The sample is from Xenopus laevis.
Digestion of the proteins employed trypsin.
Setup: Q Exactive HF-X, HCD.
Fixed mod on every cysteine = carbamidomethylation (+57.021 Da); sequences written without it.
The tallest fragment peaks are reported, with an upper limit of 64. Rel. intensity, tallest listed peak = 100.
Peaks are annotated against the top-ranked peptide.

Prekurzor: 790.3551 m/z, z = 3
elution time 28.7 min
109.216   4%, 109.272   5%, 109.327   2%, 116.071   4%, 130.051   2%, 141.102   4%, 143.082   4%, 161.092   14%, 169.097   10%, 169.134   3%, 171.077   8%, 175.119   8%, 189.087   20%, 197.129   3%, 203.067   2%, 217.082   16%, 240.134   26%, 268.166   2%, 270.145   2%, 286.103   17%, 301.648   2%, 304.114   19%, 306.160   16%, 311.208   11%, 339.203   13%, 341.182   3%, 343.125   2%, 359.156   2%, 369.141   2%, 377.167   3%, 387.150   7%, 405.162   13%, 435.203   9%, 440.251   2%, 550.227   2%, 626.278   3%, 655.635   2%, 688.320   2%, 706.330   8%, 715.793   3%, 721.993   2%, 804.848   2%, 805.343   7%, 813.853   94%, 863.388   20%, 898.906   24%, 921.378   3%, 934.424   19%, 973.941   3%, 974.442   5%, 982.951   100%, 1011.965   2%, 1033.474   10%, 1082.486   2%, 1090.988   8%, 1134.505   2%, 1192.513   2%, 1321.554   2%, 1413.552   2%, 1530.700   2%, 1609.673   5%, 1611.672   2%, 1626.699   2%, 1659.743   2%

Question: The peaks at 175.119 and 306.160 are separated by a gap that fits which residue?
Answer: The peaks are 131.041 apart, matching methionine (M) with residue mass 131.040.

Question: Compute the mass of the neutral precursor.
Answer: The neutral mass is 2368.043 Da, from (m/z − 1.00728) × 3.

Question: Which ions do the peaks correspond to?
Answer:
| m/z | ion |
|---|---|
| 175.119 | y1 |
| 306.160 | y2 |
| 435.203 | y3 |
| 550.227 | y4 |
| 706.330 | y5 |
| 715.793 | y11²⁺ |
| 1626.699 | y13 |
| 813.853 | y13²⁺ |
| 863.388 | y14²⁺ |
| 898.906 | y15²⁺ |
| 934.424 | y16²⁺ |
| 982.951 | y17²⁺ |
| 1033.474 | y18²⁺ |
| 1090.988 | y19²⁺ |
| 1134.505 | y20²⁺ |
| 189.087 | b2 |
| 304.114 | b3 |
| 405.162 | b4 |
| 688.320 | y5-H2O |
| 1413.552 | y11-NH3 |
| 1609.673 | y13-NH3 |
| 804.848 | y13-H2O²⁺ |
| 805.343 | y13-NH3²⁺ |
| 973.941 | y17-H2O²⁺ |
| 974.442 | y17-NH3²⁺ |
| 171.077 | b2-H2O |
| 286.103 | b3-H2O |
| 387.150 | b4-H2O |
| 626.278 | b7-H2O |
| 1530.700 | b15-H2O |
| 161.092 | a2 |
| 377.167 | a4 |
| 141.102 | int(PA-CO) |
| 143.082 | int(AA) |
| 169.097 | int(PA) |
| 169.134 | int(VP-CO) |
| 197.129 | int(VP) |
| 203.067 | int(SD) |
| 217.082 | int(DT) |
| 240.134 | int(PAA) |
| 268.166 | int(AVP) |
| 270.145 | int(TPA) |
| 339.203 | int(PAAV) |
| 341.182 | int(TPAA) |

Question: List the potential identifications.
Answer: TSDTPAAVPVACYQSDRDEMR
Reliability: 0.99